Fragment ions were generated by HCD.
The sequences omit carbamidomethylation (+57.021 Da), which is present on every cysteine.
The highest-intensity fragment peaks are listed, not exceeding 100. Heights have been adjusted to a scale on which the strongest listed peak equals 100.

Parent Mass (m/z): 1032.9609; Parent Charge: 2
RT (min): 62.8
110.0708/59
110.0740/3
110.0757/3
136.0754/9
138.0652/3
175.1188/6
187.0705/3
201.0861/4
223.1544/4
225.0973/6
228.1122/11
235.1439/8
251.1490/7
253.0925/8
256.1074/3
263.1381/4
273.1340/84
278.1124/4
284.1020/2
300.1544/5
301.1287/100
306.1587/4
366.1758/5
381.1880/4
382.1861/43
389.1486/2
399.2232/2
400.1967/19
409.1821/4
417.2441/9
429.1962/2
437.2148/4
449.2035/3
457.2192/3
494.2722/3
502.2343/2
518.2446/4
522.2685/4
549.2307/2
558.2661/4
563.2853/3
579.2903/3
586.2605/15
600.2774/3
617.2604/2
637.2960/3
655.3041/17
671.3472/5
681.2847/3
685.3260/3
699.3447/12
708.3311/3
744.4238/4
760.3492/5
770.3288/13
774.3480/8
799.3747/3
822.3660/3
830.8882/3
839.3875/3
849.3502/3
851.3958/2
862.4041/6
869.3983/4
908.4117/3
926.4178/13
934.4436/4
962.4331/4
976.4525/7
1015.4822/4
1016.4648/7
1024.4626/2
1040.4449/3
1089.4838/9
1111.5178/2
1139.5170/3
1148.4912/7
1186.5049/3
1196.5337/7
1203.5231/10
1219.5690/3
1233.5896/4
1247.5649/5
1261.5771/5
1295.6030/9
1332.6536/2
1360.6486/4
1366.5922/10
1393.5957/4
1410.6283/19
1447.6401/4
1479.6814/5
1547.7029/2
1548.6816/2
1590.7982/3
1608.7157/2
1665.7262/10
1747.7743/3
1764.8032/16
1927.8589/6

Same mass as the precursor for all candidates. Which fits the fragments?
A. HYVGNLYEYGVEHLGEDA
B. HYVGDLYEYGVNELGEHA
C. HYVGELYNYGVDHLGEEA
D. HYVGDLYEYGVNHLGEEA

Answer: C
Counting the matched b and y ions gives 15 for A, 11 for B, 26 for C and 14 for D.

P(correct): 0.90
Peak annotations: H immonium (110.0708), Y immonium (136.0754), internal GE (187.0705), y2-H2O (201.0861), internal HL-CO (223.1544), internal DH-CO (225.0973), internal YV-CO (235.1439), internal HL (251.1490), internal DH (253.0925), internal YV (263.1381), a2 (273.1340), internal YN (278.1124), internal GEL (300.1544), b2 (301.1287), internal DHL (366.1758), b3-H2O (382.1861), internal VGEL (399.2232), b3 (400.1967), internal GVDH (409.1821), internal LGEE (429.1962), internal HLGE (437.2148), internal YVGE (449.2035), b4 (457.2192), y5 (518.2446), a5 (558.2661), b5 (586.2605), y6-H2O (637.2960), y6 (655.3041), a6 (671.3472), b6 (699.3447), y7 (770.3288), b13(2+) (774.3480), b14(2+) (830.8882), y8-H2O (851.3958), b7 (862.4041), y8 (869.3983), y9-H2O (908.4117), y9 (926.4178), b8 (976.4525), precursor-NH3(2+) (1024.4626), y10 (1089.4838), a9 (1111.5178), b9 (1139.5170), y11-NH3 (1186.5049), b10 (1196.5337), y11 (1203.5231), b11 (1295.6030), y12 (1366.5922), b12-NH3 (1393.5957), b12 (1410.6283), y13 (1479.6814), y14 (1608.7157), y15 (1665.7262), y16-NH3 (1747.7743), y16 (1764.8032), y17 (1927.8589)